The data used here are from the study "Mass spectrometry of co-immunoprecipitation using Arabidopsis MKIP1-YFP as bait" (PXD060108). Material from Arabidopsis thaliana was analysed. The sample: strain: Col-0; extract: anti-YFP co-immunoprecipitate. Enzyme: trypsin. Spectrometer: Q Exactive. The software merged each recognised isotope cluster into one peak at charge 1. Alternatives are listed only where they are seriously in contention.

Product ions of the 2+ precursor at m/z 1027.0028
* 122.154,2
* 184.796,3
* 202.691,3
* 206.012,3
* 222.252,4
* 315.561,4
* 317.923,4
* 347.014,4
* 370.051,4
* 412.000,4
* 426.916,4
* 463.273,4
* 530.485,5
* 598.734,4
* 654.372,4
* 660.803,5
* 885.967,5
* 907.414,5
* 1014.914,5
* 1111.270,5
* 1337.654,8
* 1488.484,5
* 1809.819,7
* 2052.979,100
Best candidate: LEDTEKPVDVPQEEAEPK
Posterior probability: 60%
What each peak is:
y12	1337.654
b16	1809.819